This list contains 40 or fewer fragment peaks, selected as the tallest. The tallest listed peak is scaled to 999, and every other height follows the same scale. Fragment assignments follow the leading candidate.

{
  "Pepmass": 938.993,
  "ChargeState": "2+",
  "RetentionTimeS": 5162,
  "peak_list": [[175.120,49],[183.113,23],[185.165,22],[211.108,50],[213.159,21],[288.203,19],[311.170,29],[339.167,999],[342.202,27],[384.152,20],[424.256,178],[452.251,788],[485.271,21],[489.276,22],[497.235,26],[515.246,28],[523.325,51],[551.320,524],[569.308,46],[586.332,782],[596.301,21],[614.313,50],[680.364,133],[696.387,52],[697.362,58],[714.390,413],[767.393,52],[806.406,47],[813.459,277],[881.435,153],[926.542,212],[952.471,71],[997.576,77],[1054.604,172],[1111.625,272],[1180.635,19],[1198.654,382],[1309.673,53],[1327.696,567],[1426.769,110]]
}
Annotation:
339.167,b3
452.251,b4
1327.696,b11
424.256,a4
1309.673,b11-H2O
211.108,b2
175.120,y1
311.170,a3
183.113,a2
288.203,y2
Putative IDs:
#1 (-17.03)-QVQLEKTELKM(+15.99)DFLR (very likely)
Modified residues: cyclisation to pyroglutamate on the N-terminus and oxidation on M11; Formula: C83H137N21O26S; Calculated monoisotopic mass: 1875.9764 Da; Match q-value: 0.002; Protein match: Dachshund homolog 1 (DACH1, Q9UI36); Residues: 642-656; Species: Homo sapiens; Neutral mass: 1875.971 Da; Residues the ladder does not order: Q1-V2, E5-M11, D12-F13

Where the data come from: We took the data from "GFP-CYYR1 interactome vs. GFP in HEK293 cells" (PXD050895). This one is from Homo sapiens. Conditions of this sample: strain: HEK293; material: cell lysate; extract: GFP-Trap affinity pull-down. Digestion enzyme: trypsin. Note that the data were acquired on Q Exactive HF-X with HCD fragmentation.